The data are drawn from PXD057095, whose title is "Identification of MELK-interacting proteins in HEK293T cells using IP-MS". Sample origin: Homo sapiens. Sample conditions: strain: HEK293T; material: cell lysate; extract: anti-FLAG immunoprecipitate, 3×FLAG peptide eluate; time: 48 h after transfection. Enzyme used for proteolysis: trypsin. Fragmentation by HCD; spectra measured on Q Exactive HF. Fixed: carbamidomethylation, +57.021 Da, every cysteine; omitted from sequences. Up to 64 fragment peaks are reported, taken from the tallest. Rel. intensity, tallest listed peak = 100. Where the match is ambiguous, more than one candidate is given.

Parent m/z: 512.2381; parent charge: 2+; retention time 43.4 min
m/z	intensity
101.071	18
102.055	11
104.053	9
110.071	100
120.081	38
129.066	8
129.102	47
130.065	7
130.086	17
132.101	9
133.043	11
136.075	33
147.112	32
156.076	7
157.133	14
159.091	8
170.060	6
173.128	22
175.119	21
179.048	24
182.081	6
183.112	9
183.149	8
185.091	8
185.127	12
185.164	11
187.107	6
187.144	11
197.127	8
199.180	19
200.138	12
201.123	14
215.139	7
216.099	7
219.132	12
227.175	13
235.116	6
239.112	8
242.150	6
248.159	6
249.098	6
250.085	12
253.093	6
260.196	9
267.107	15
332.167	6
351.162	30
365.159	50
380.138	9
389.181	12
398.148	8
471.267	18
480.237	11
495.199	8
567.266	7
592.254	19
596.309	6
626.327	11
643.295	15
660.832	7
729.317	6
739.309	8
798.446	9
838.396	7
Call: HEMPPHIY
How sure: confident, 98%
Mods: none
Monoisotopic mass: 1022.4644 Da
Precursor error: -2.7 ppm
Matched intensity: 32%
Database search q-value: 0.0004
Neutral mass: 1022.462 Da
Cleavage: one end was not made by the enzyme
Labelled peaks:
  182.081 y1
  626.327 y5
  267.107 b2
  398.148 b3
  495.199 b4
  592.254 b5
  729.317 b6
  365.159 b6^2
  249.098 b2-H2O
  380.138 b3-H2O
  239.112 a2
  102.055 immonium E
  104.053 immonium M
  110.071 immonium H
  136.075 immonium Y